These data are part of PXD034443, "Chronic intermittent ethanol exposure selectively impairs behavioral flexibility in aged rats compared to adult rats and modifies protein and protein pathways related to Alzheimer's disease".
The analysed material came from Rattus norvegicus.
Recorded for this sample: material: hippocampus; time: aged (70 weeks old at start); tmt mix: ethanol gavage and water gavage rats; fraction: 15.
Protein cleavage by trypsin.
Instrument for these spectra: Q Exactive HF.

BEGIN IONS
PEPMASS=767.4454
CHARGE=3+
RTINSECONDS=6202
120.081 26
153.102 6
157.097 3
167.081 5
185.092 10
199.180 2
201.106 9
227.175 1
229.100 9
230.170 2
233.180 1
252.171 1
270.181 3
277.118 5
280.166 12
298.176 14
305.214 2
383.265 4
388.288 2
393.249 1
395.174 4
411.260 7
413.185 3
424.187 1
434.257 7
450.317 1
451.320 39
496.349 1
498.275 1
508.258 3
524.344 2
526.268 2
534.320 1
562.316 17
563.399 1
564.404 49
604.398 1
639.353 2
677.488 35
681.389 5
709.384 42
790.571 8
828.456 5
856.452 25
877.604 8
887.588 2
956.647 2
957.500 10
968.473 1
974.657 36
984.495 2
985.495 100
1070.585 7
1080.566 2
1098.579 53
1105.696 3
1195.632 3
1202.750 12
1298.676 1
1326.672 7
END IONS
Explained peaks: b5 985.495 | b6 1098.579 | y2 564.404 | b3 709.384 | y1 451.320 | y6 974.657 | y3 677.488 | imm. F 120.081 | b4 856.452 | b2 562.316 | int(PSI) 298.176 | y8 1202.750 | int(PSI-H2O) 280.166 | a5 957.500 | int(PS) 185.092 | int(PM) 229.100 | int(PM-CO) 201.106 | y4 790.571 | y5 877.604 | a6 1070.585 | b1 434.257 | int(PSII) 411.260 | b8 1326.672 | int(PS-H2O) 167.081 | int(FE) 277.118 | a4 828.456 | a3 681.389 | y7 1105.696 | b7 1195.632 | int(PS-CO) 157.097 | int(PMPS) 413.185 | intact tag 305.214 | int(II-CO) 199.180 | y6-H2O 956.647 | int(PMPSII) 639.353 | b6-H2O 1080.566 | int(PMPSI) 526.268 | int(PSIIL) 524.344 | int(II) 227.175 | a8 1298.676 | a2 534.320 | b5-NH3 968.473 | int(FFE) 424.187
Plausible peptides: {"[+304.2071]-EQFFEIPMPSIILK[+304.2071]": 0.99}
Modifications: a TMTpro tag on the N-terminus and a TMTpro tag on K14 | Calculated mass: 2299.3147 Da | Error: -0.1 ppm | Share of listed intensity explained: 94% | Source protein: Lysophospholipase D GDPD1 (Gdpd1, Q0VGK4)